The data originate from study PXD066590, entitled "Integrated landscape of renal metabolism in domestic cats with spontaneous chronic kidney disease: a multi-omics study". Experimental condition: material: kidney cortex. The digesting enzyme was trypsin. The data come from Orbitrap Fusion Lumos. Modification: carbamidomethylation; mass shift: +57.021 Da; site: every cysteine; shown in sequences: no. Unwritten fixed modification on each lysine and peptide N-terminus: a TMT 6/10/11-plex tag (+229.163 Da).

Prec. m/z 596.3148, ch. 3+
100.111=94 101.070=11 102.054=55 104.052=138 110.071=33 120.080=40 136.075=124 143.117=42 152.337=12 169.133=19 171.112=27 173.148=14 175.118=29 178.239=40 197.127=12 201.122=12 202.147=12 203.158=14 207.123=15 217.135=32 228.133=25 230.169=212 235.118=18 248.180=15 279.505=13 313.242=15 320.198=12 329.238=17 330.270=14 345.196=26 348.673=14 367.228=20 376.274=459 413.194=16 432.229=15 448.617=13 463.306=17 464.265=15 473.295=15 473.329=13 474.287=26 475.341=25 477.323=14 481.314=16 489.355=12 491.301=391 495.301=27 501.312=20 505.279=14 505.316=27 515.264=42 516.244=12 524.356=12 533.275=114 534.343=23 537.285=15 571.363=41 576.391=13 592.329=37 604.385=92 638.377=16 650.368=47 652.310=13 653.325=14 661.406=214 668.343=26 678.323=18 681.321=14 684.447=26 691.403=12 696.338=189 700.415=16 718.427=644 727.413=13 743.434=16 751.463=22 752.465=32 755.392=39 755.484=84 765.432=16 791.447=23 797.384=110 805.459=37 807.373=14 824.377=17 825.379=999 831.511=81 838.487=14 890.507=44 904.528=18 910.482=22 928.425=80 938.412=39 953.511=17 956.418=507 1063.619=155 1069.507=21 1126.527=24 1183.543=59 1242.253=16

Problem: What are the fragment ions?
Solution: 825.379 b5+, 718.427 y5+, 956.418 b6+, 376.274 y1+, 491.301 y2+, 661.406 y4+, 230.169 intact tag, 696.338 b4+, 104.052 M immonium, 136.075 Y immonium, 533.275 b3+, 797.384 a5+, 604.385 y3+, 831.511 y6+, 928.425 a6+, 1183.543 b9+, 102.054 E immonium, 143.117 int. IG-CO, 515.264 b3-H2O+, 938.412 b6-H2O+, 171.112 int. IG, 668.343 a4+, 345.196 b1+, 228.133 int. IGG, 1126.527 b8+, 1069.507 b7+, 678.323 b4-H2O+, 700.415 y5-H2O+, 473.295 y2-H2O+, 432.229 b2+, 505.279 a3+, 807.373 b5-H2O+

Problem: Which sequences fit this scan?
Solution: DSTYEMIGGLDK
Certainty: confident, 99%